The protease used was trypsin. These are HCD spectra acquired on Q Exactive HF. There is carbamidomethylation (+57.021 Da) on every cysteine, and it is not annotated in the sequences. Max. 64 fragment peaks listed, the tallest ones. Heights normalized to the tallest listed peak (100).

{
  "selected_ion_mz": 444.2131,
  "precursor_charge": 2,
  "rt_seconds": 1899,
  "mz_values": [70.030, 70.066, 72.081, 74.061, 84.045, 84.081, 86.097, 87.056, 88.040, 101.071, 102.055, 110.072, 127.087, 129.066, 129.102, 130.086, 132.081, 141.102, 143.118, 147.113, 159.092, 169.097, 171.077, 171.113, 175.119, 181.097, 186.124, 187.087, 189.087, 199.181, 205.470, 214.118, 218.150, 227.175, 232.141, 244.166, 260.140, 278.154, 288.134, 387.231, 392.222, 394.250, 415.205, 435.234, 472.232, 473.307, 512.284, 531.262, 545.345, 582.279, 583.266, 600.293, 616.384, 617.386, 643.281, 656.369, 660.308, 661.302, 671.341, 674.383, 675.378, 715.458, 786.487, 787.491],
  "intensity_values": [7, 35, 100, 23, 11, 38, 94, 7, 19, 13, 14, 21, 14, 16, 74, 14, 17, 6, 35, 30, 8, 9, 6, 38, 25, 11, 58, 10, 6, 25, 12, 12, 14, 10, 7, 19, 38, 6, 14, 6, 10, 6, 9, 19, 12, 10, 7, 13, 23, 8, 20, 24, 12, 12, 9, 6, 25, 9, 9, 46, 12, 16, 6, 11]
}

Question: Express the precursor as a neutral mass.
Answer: Mass (neutral) 886.412 Da, computed as (m/z − 1.00728) × 2.

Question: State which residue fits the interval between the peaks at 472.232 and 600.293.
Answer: The spacing comes out at 128.061. That corresponds to glutamine (Q), residue mass 128.059.

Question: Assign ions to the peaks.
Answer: y1 +K at 147.11; y2 +M at 278.15; y4 +GH at 472.23; y5 +Q at 600.29; b2 +TW at 288.13; y1-H2O at 129.10; y1-NH3 at 130.09; y5-NH3 at 583.27; a1 at 74.06; a2 at 260.14; Q-NH3 immonium at 84.05; K-NH3 immonium at 84.08; Q immonium at 101.07; H immonium at 110.07; W immonium at 159.09

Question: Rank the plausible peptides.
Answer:
1) TWQGHMK (secure, 99%)